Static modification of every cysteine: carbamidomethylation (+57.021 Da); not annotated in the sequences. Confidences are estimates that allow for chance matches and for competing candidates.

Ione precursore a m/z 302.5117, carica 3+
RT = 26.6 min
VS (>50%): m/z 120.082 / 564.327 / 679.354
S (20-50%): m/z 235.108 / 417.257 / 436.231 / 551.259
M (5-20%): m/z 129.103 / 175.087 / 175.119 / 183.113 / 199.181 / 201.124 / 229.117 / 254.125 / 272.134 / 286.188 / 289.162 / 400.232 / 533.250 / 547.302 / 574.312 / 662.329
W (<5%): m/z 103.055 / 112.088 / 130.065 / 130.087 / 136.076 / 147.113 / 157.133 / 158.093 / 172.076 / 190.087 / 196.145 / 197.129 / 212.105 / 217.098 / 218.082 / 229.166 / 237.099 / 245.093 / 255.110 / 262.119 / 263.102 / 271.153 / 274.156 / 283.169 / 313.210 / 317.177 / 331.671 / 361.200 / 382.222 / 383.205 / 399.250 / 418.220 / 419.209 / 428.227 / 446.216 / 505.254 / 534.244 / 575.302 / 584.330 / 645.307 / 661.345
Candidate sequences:
* IVEFKNR - 0.90
Calculated mass: 904.5131 Da
Mass error: +0.2 ppm
Matched intensity: 38%
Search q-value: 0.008
Protein match: Sel1 repeat family protein (TPE_0113, S6A7S7)
Protein positions: 57-63
Order not fixed by the main ion series: I1-E3
Annotated peaks:
112.09: imm. R-NH3
120.08: imm. F
158.09: y(1)-NH3
175.12: y(1)
271.15: y(2)-H2O
272.13: y(2)-NH3
274.16: y(4)-NH3++
289.16: y(2)
400.23: y(3)-NH3
417.26: y(3)
547.30: y(4)-NH3
564.33: y(4)

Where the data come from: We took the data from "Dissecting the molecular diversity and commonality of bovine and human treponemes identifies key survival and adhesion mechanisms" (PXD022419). Proteins were digested with trypsin. MS used: Q Exactive.